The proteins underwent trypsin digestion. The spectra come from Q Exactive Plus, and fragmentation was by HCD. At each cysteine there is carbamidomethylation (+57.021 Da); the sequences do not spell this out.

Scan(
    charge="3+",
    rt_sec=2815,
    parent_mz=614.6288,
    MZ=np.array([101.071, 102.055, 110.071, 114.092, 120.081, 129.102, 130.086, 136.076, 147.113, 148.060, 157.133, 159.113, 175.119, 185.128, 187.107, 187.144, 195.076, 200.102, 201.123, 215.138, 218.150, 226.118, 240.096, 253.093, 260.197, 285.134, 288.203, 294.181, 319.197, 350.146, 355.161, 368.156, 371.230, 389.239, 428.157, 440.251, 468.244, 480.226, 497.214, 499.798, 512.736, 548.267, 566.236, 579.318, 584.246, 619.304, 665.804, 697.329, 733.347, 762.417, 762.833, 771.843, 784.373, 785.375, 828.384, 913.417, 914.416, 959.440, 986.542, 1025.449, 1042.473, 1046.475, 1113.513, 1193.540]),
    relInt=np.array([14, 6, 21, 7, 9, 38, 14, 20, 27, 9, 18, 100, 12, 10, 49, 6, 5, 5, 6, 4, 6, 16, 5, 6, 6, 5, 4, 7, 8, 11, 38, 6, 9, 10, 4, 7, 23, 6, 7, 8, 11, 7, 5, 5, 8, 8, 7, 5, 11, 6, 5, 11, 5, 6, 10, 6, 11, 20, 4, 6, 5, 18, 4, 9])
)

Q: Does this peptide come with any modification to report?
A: The answer is no.

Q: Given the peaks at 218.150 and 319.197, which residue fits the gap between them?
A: The spacing of 101.047 matches threonine (T), whose residue mass is 101.048.

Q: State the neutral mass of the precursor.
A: Neutral mass: 1840.865 Da; formula: (m/z − 1.00728) × 3.

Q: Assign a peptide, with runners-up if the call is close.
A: SVLPDHFSPENANDTAK - 0.99

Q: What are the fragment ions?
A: [(102.055, "immonium E"), (110.071, "immonium H"), (120.081, "immonium F"), (129.102, "y1-18"), (130.086, "y1-17"), (147.113, "y1"), (159.113, "a2"), (187.107, "b2"), (201.123, "y2-17"), (218.150, "y2"), (253.093, "internal DH"), (285.134, "internal HF"), (319.197, "y3"), (350.146, "internal PDH"), (480.226, "y9(2+)"), (497.214, "internal PDHF"), (548.267, "y5"), (584.246, "internal PDHFS"), (619.304, "y6"), (665.804, "y12(2+)"), (733.347, "y7"), (762.833, "y14-18(2+)"), (771.843, "y14(2+)"), (828.384, "y15(2+)"), (959.440, "y9"), (1046.475, "y10"), (1193.540, "y11")]

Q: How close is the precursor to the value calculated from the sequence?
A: Calc. m/z 614.6270, error +2.9 ppm.

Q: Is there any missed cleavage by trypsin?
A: No missed sites.

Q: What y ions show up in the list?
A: y1, y2, y3, y5, y6, y7, y9, y10, y11, y12, y14 and y15.